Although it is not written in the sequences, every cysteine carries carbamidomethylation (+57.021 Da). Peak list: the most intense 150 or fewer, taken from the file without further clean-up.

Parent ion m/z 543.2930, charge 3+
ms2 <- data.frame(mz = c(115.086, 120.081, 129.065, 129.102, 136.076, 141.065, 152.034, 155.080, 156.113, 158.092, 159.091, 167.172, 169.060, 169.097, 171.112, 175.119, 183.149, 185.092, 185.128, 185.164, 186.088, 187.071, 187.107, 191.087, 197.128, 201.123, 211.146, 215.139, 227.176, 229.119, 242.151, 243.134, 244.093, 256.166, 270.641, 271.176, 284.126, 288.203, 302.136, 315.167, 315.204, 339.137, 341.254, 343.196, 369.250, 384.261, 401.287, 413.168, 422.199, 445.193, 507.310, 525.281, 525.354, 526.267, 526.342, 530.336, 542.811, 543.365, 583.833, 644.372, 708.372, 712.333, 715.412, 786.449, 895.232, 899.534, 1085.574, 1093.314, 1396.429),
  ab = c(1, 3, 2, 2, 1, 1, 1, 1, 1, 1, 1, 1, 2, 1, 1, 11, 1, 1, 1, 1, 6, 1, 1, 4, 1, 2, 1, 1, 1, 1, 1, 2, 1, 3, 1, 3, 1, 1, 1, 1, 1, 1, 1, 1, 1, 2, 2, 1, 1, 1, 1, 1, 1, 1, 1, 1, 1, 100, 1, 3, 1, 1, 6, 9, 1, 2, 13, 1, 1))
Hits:
1. GQVSDLEIAANEILR (very high, 99%)
PTMs: none; Theoretical neutral mass: 1626.8577 Da; Share of listed intensity explained: 31%; Backbone bonds with an ion: 9 of 14; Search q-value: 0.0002; Observed mass: 1626.857 Da; Order not shown by the fragments: G1-Q2, V3-E7
Annotated peaks:
- a2, 158.092
- b2-NH3, 169.060
- int(VS-H2O), 169.097
- y1, 175.119
- int(IA), 185.128
- b2, 186.088
- int(VS), 187.107
- int(DL-CO), 201.123
- int(LE-CO), 215.139
- int(IL), 227.176
- int(DL), 229.119
- int(LE), 243.134
- int(NE), 244.093
- int(IAA), 256.166
- y2-NH3, 271.176
- int(VSD-H2O), 284.126
- y2, 288.203
- int(VSD), 302.136
- int(QVS), 315.167
- y3-NH3, 384.261
- y3, 401.287
- int(SDLE), 445.193
- y4, 530.336
- y5, 644.372
- y6, 715.412
- y7, 786.449
- y8, 899.534

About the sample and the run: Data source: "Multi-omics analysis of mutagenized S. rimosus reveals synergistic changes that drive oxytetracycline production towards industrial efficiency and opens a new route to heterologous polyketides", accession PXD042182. The sample derives from Streptomyces rimosus subsp. rimosus. Conditions of this sample: material: cells. The protease used was trypsin. The instrument in this experiment was Q Exactive HF. Fragments with a clear isotope pattern were recalculated as singly charged ions.